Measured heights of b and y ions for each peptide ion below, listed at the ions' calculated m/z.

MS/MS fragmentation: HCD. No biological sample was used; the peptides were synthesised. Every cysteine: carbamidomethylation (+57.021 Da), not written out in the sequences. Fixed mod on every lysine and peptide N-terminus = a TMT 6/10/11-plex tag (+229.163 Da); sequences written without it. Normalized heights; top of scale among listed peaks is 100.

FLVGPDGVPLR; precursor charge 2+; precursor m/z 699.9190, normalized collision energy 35
175.119 32 y1
271.176 5 y5^2
377.239 50 b1
385.256 16 y3
484.324 2 y4
490.323 48 b2
541.346 100 y5
589.391 35 b3
646.413 14 b4
656.373 1 y6
753.425 6 y7
810.447 21 y8
858.492 24 b6
909.515 12 y9
915.514 10 b7
1014.582 10 b8
1022.599 11 y10
1224.719 2 b10

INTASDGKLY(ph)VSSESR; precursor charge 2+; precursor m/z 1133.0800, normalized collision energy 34
175.119 14 y1
262.151 38 y2
343.254 36 b1
391.194 4 y3
457.297 20 b2
478.226 9 y4
558.345 14 b3
565.258 14 y5
623.364 4 b8^2
629.382 19 b4
664.326 9 y6
716.414 9 b5
717.863 33 y10^2
801.421 3 b10^2
831.441 100 b6
850.955 4 b11^2
904.935 4 y14^2
907.356 6 y7
961.957 8 y15^2
1002.508 3 b14^2
1020.440 6 y8
1046.024 9 b15^2
1245.720 5 b8
1434.719 22 y10

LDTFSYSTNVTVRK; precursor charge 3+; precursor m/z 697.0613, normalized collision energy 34
266.692 4 y2^2
343.254 47 b1
366.750 9 y4^2
376.276 77 y1
416.284 6 y5^2
458.281 100 b2
473.306 13 y6^2
523.830 9 y7^2
532.377 5 y2
559.329 25 b3
567.346 10 y8^2
631.445 4 y3
648.877 17 y9^2
692.393 40 y10^2
706.397 25 b4
732.493 15 y4
765.927 29 y11^2
793.429 35 b5
816.451 81 y12^2
831.561 4 y5
857.454 17 b13^2
873.965 46 y13^2
956.493 12 b6
1043.525 9 b7
1046.652 7 y7
1133.684 11 y8
1258.615 6 b9
1296.747 6 y9
1383.779 4 y10

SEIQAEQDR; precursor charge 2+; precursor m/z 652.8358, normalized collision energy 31
175.119 100 y1
290.146 7 y2
317.202 7 b1
418.204 37 y3
446.245 34 b2
547.247 5 y4
559.329 24 b3
618.284 7 y5
687.387 32 b4
746.343 17 y6
758.425 29 b5
859.427 32 y7
887.467 63 b6
988.469 17 y8
1015.526 20 b7
1130.553 88 b8

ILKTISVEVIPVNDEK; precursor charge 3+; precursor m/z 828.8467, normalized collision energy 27
343.254 3 b1
376.276 4 y1
457.826 2 b4^2
465.758 28 y6^2
505.318 8 y2
514.368 11 b5^2
522.300 5 y7^2
557.884 5 b6^2
607.418 7 b7^2
620.345 3 y3
671.939 38 b8^2
721.473 82 b9^2
734.388 8 y4
778.015 100 b10^2
826.542 1 b11^2
833.457 3 y5
876.076 3 b12^2
930.509 59 y6
990.611 2 b14^2
1043.593 5 y7
1142.662 2 y8
1271.704 1 y9
1441.939 1 b9
1555.023 3 b10

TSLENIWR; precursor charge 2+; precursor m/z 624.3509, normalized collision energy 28
175.119 100 y1
331.218 36 b1
361.198 13 y2
418.250 16 b2
474.282 7 y3
531.334 19 b3
588.325 58 y4
660.377 69 b4
717.368 12 y5
774.419 63 b5
830.452 7 y6
887.504 85 b6
917.484 27 y7
1073.583 30 b7

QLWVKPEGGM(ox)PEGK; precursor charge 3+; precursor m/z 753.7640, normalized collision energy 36
330.200 6 y4^2
358.229 79 b1
376.276 14 y1
433.297 49 y2
471.313 55 b2
557.363 100 b5^2
562.340 8 y3
573.787 3 y9^2
605.889 2 b6^2
657.392 77 b3
659.393 88 y4
670.411 38 b7^2
698.921 12 b8^2
727.432 36 b9^2
752.416 10 y10^2
756.461 51 b4
800.950 12 b10^2
801.950 6 y11^2
806.428 2 y5
894.990 7 y12^2
913.997 2 b12^2
942.508 4 b13^2
951.532 6 y13^2
1049.513 1 y8
1113.719 17 b5
1146.566 18 y9
1339.814 3 b7
1453.857 3 b9
1884.009 3 b13

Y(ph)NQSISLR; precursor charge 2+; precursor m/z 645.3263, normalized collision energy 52
175.119 100 y1
288.203 15 y2
375.235 15 y3
473.200 32 b1
488.319 6 y4
575.351 5 y5
587.243 35 b2
715.301 21 b3
802.333 7 b4
817.453 3 y7

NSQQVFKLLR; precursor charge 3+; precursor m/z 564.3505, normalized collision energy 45
175.119 100 y1
288.203 12 y2
344.213 39 b1
379.776 2 y4^2
401.287 10 y3
431.245 39 b2
453.310 3 y5^2
502.845 4 y6^2
559.304 58 b3
566.874 1 y7^2
630.903 2 y8^2
645.882 20 b7^2
674.419 6 y9^2
687.362 57 b4
702.424 4 b8^2
758.545 3 y4
786.431 25 b5
933.499 17 b6
1004.682 8 y6
1132.740 8 y7
1260.799 3 y8
1347.831 4 y9

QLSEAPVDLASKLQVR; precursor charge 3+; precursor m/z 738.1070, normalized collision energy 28
175.119 20 y1
358.229 20 b1
572.374 100 y8^2
687.387 20 b4
758.425 40 b5
763.467 20 y12^2
871.504 20 y14^2
928.046 40 y15^2
1019.601 20 b15^2
1069.573 40 b8

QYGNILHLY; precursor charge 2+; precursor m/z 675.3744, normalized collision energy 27
295.165 3 y2
358.229 2 b1
432.224 17 y3
521.292 1 b2
528.295 100 b7^2
545.308 3 y4
584.837 39 b8^2
692.357 12 b4
805.441 23 b5
918.525 55 b6
1055.583 3 b7

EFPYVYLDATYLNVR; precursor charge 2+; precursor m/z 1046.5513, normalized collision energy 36
175.119 17 y1
274.187 4 y2
359.213 100 b1
388.230 4 y3
501.314 4 y4
506.281 53 b2
603.334 7 b3
664.378 4 y5
765.425 4 y6
766.397 18 b4
836.462 46 y7
865.466 20 b5
951.489 6 y8
1028.529 8 b6
1064.573 6 y9
1141.613 2 b7
1227.637 11 y10
1256.640 5 b8
1326.705 4 y11
1327.677 3 b9
1428.725 1 b10
1489.769 2 y12
1586.821 8 y13
1733.890 1 y14

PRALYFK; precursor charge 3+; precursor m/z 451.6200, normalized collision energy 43
242.166 49 b2^2
277.684 15 b3^2
334.226 9 b4^2
376.276 100 y1
415.758 10 b5^2
483.324 5 b2
489.292 4 b6^2
523.344 87 y2
554.361 6 b3
667.445 10 b4
686.407 33 y3
799.492 6 y4
830.509 7 b5
870.529 7 y5
977.577 3 b6

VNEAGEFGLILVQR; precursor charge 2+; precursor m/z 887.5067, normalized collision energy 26
175.119 55 y1
303.178 21 y2
329.239 100 b1
402.246 18 y3
443.282 28 b2
515.330 26 y4
572.324 82 b3
628.414 12 y5
643.361 46 b4
700.383 13 b5
741.498 5 y6
798.520 26 y7
829.425 58 b6
945.588 53 y8
976.494 26 b7
1033.515 24 b8
1074.631 10 y9
1131.652 46 y10
1146.599 38 b9
1202.689 63 y11
1259.683 42 b10
1331.732 24 y12
1372.767 31 b11
1445.775 85 y13
1471.836 25 b12
1599.894 24 b13